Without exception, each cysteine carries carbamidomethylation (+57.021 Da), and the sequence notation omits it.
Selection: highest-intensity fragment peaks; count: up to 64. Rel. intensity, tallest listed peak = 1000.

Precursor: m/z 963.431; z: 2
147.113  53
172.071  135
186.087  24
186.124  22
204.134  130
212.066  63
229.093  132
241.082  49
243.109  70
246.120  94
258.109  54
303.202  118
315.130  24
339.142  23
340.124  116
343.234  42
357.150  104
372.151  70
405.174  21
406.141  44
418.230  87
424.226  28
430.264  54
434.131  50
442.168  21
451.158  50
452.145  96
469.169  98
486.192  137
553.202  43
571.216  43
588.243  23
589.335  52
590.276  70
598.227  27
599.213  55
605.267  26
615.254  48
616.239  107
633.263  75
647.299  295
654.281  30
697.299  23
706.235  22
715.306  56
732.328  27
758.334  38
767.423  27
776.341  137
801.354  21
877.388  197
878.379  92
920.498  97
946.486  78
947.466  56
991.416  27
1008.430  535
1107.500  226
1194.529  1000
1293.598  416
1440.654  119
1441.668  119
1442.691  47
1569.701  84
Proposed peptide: NGGQEFVSVMTEGGDDVGK
Confidence in the match: secure, 99%
Other possibilities: -
Modifications: none | Molecular formula: C79H124N22O32S | Theoretical neutral mass: 1924.8473 Da | Share of listed intensity explained: 80% | Bonds covered: 16 of 18 | Source protein: Staphylococcal nuclease domain-containing protein 1 (NEMVEDRAFT_v1g183195, A7RXU0) | Protein positions: 822-840 | Observed mass: 1924.847 Da
Ions assigned: 147.113 [y1] | 172.071 [b2] | 186.087 [int. GQ] | 186.124 [y2-H2O] | 204.134 [y2] | 212.066 [b3-NH3] | 229.093 [b3] | 243.109 [int. GGQ] | 258.109 [int. QE] | 303.202 [y3] | 315.130 [int. GQE] | 339.142 [b4-H2O] | 340.124 [b4-NH3] | 357.150 [b4] | 372.151 [int. GGQE] | 405.174 [int. QEF] | 418.230 [y4] | 469.169 [b5-NH3] | 486.192 [b5] | 590.276 [y6] | 605.267 [a6] | 615.254 [b6-H2O] | 616.239 [b6-NH3] | 633.263 [b6] | 647.299 [y7] | 715.306 [b7-NH3] | 732.328 [b7] | 758.334 [y8-H2O] | 776.341 [y8] | 801.354 [b8-H2O] | 877.388 [y9] | 1008.430 [y10] | 1107.500 [y11] | 1194.529 [y12] | 1293.598 [y13] | 1440.654 [y14] | 1441.668 [y14 13C] | 1569.701 [y15]

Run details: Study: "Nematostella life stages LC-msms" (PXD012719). Species: Nematostella vectensis. The protein sample was treated with trypsin for digestion. The instrument used was Q Exactive. Fragment peaks have been charge-reduced to 1+ wherever their charge could be determined.